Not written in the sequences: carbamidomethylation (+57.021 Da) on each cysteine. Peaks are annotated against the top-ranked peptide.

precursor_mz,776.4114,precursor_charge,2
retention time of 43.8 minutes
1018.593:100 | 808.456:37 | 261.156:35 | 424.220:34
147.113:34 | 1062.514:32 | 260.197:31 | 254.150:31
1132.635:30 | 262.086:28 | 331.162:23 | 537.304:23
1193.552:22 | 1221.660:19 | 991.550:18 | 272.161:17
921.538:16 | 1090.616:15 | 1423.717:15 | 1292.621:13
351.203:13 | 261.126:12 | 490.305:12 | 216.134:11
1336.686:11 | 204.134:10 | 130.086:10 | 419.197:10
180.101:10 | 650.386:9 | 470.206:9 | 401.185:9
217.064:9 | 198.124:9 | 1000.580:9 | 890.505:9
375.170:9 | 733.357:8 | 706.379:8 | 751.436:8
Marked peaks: 147.113 [y1+], 260.197 [y2+], 490.305 [y4+], 706.379 [y6+], 890.505 [y8+], 991.550 [y9+], 1090.616 [y10+], 1221.660 [y11+], 1336.686 [y12+], 1423.717 [y13+], 216.134 [b2+], 331.162 [b3+], 733.357 [b7+], 1062.514 [b10+], 1193.552 [b11+], 1292.621 [b12+], 130.086 [y1-NH3+], 537.304 [y10-NH3++], 198.124 [b2-H2O+], 254.150 [internal VTA-H2O], 272.161 [internal VTA]
Candidate peptides:
* KSN[Deamidated]MVTALTDMVIK [99%]
PTMs: deamidation on N3; Calculated mass: 1550.8048 Da; Explained intensity: 48%; Bond coverage: 12 of 13; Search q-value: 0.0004; Measured neutral mass: 1550.808 Da

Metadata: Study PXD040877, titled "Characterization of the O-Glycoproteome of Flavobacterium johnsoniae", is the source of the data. Sample from Flavobacterium johnsoniae UW101. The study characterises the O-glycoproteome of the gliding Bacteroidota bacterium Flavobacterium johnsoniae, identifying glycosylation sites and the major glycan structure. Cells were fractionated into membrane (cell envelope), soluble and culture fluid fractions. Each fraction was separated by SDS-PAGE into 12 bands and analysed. Recorded for this sample: strain: UW101; extract: SDS-PAGE gel bands, trypsin digest. The protease used was trypsin. Acquisition instrument: Orbitrap Fusion Lumos.